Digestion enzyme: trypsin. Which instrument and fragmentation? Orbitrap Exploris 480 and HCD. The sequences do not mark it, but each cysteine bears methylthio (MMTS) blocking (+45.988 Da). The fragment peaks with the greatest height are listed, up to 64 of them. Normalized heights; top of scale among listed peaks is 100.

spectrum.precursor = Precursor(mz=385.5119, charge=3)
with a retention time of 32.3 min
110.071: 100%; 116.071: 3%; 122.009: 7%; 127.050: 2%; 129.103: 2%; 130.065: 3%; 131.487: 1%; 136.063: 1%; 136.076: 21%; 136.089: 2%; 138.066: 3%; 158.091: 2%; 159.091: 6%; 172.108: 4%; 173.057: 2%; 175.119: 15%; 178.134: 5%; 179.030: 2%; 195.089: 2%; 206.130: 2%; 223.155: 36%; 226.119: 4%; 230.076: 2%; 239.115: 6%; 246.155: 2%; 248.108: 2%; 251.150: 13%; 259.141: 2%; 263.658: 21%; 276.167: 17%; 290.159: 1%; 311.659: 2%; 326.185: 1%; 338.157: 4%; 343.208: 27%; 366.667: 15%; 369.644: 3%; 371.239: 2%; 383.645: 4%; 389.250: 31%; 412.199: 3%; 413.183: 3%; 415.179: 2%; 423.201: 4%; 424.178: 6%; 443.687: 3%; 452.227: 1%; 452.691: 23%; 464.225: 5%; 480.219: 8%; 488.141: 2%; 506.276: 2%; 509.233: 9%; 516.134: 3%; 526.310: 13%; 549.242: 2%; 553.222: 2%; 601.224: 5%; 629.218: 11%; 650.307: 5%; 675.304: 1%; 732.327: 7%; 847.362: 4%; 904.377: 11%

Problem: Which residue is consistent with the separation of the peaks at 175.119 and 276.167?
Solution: It works out to 101.048, which fits threonine (T) (residue mass 101.048).

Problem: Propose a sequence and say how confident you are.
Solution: HIGDGCHLTR, very high, 99%

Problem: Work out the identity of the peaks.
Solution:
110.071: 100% H immonium; 116.071: 3% n/a; 122.009: 7% n/a; 127.050: 2% n/a; 129.103: 2% n/a; 130.065: 3% n/a; 131.487: 1% n/a; 136.063: 1% n/a; 136.076: 21% n/a; 136.089: 2% n/a; 138.066: 3% n/a; 158.091: 2% y1-NH3; 159.091: 6% n/a; 172.108: 4% n/a; 173.057: 2% int(GD); 175.119: 15% y1; 178.134: 5% n/a; 179.030: 2% n/a; 195.089: 2% n/a; 206.130: 2% n/a; 223.155: 36% a2; 226.119: 4% n/a; 230.076: 2% int(GDG); 239.115: 6% n/a; 246.155: 2% n/a; 248.108: 2% n/a; 251.150: 13% b2; 259.141: 2% y2-NH3; 263.658: 21% y4(2+); 276.167: 17% y2; 290.159: 1% b3-H2O; 311.659: 2% n/a; 326.185: 1% n/a; 338.157: 4% y5(2+); 343.208: 27% n/a; 366.667: 15% y6(2+); 369.644: 3% n/a; 371.239: 2% y3-H2O; 383.645: 4% b7(2+); 389.250: 31% y3; 412.199: 3% n/a; 413.183: 3% n/a; 415.179: 2% y7-H2O(2+); 423.201: 4% b4; 424.178: 6% y7(2+); 443.687: 3% y8-H2O(2+); 452.227: 1% a5; 452.691: 23% y8(2+); 464.225: 5% n/a; 480.219: 8% b5; 488.141: 2% n/a; 506.276: 2% n/a; 509.233: 9% y9(2+); 516.134: 3% n/a; 526.310: 13% y4; 549.242: 2% n/a; 553.222: 2% n/a; 601.224: 5% a6; 629.218: 11% b6; 650.307: 5% n/a; 675.304: 1% y5; 732.327: 7% y6; 847.362: 4% y7; 904.377: 11% y8
Looks chimeric with: THPQWYPAR, 3+, precursor 385.86. Ions: 239.12 b2, 246.16 y2, 343.21 y3, 464.23 b4, 506.28 y4, 650.31 b5